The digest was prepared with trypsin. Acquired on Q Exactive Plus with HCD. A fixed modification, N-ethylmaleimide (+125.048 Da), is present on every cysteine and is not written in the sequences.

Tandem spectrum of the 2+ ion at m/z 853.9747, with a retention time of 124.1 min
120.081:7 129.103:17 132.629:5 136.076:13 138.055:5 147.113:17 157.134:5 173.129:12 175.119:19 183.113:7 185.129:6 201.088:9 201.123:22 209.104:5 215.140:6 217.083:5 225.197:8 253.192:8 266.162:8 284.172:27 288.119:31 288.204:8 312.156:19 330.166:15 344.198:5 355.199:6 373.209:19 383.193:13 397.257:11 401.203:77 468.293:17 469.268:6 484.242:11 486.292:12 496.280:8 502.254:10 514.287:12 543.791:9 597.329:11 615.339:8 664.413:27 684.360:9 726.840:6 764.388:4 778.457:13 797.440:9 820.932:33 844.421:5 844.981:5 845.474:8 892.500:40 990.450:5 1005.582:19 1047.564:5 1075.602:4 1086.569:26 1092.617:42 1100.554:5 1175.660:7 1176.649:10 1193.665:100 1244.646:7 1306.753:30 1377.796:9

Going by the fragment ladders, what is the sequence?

Precursor: m/z 853.9747; charge: 2+; neutral mass: 1705.935 Da.

y ladder as read from the C-terminus, with water plus a proton (19.018) as the base:
y1 147.113: +128.095 = K
y2 284.172: +137.059 = H
y3 397.257: +113.085 = L/I
y4 468.293: +71.036 = A
y6 664.413: +196.120 = a gap (could be P + V, in either order)
y7 778.457: +114.044 = N
y8 892.500: +114.043 = N
y9 1005.582: +113.082 = L/I
y10 1092.617: +87.035 = S
y11 1193.665: +101.048 = T
y12 1306.753: +113.088 = L/I
y13 1377.796: +71.043 = A
Between the last y ion and the whole peptide (MH+): 329.15 = a gap that this step does not resolve

b-ion series, N-terminus onward, starting at 1.007 (a proton):
b2 201.123: +200.116 = a gap (could be L/I + S, or T + V, in either order)
b3 330.166: +129.043 = E
b4 401.203: +71.037 = A
b5 514.287: +113.084 = L/I
b6 615.339: +101.052 = T

These steps get as far as [200.116 Da]EALTSLNN[196.120 Da]ALHK, leaving the gaps open. L is written for L/I.

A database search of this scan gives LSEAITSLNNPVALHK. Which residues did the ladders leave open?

200.116 = LS (calculated 200.116)
196.120 = PV (calculated 196.121)
The peptide's calculated mass is 1705.936 Da.

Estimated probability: 99%
Fragment assignments:
129.103  y1-H2O
147.113  y1
157.134  internal AI-CO
173.129  a2
183.113  b2-H2O
185.129  internal AI
201.088  internal EA
201.123  b2
215.140  internal IT
217.083  internal SE
266.162  y2-H2O
284.172  y2
288.119  internal SEA
312.156  b3-H2O
330.166  b3
373.209  a4
383.193  b4-H2O
397.257  y3
401.203  b4
468.293  y4
486.292  a5
496.280  b5-H2O
514.287  b5
615.339  b6
664.413  y6
684.360  b7-H2O
778.457  y7
797.440  y15^2
892.500  y8
1005.582  y9
1092.617  y10
1175.660  y11-H2O
1193.665  y11
1306.753  y12
1377.796  y13